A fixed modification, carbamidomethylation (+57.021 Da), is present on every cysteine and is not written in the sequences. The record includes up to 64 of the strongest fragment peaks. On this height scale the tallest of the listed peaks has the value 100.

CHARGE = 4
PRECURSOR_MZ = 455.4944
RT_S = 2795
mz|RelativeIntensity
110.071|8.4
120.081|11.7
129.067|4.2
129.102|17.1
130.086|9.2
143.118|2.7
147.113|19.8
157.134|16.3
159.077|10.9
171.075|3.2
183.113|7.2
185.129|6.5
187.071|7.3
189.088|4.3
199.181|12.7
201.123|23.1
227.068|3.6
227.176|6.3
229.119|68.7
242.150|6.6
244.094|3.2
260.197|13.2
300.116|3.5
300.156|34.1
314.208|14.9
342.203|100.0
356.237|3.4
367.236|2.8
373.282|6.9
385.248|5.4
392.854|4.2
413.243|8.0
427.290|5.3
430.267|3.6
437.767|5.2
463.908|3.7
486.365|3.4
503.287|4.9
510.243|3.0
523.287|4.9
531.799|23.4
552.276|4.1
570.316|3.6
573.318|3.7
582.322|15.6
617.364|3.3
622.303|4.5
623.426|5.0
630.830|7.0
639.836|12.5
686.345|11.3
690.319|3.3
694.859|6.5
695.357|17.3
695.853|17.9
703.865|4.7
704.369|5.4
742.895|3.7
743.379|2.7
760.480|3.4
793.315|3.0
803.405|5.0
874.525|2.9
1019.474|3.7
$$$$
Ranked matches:
1. LDALQDTGMNHHLLLK: almost certain
Mods: none | Elemental formula: C79H131N23O24S | Monoisotopic mass: 1817.9458 Da | Share of listed intensity explained: 64% | Bond coverage: 14 of 15 | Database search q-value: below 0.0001 | From protein: Nucleobindin-2 (Nucb2, P81117) | Protein positions: 122-137 | Organism: Mus musculus | Observed mass: 1817.948 Da | Residues whose order the peaks leave open: L1-D2
Peak identities: y_1 +K = 147.11, y_2 +L = 260.20, y_3 +L = 373.28, y_4 +L = 486.37, y_5 +H = 623.43, y_6 +H = 760.48, y_7 +N = 874.53, y_7^2 = 437.77, y_8^2 +M = 503.29, y_9^2 +G = 531.80, y_10^2 +T = 582.32, y_11^2 +D = 639.84, y_12^2 +Q = 703.87, b_2 +LD = 229.12, b_3 +A = 300.16, b_4 +L = 413.24, y_1-H2O = 129.10, y_1-NH3 = 130.09, y_10-H2O^2 = 573.32, y_11-H2O^2 = 630.83, y_12-H2O^2 = 694.86, y_12-NH3^2 = 695.36, b_5-H2O = 523.29, a_2 = 201.12, AL-CO internal = 157.13, TG internal = 159.08, AL internal = 185.13, DA internal = 187.07, LL-CO internal = 199.18, LL internal = 227.18, LQ internal = 242.15, QD internal = 244.09, immonium H = 110.07, y_12-NH3^2 13C = 695.85, y_12^2 13C = 704.37

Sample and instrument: In terms of species, the sample is from Mus musculus. Experimental condition: material: primary myoblasts; genotype: floxed control (Tnf flox); time: 2 days differentiation; extract: cytoplasmic protein fraction. Proteolysis was carried out with trypsin. Spectra from Orbitrap Exploris 480, fragmentation method HCD.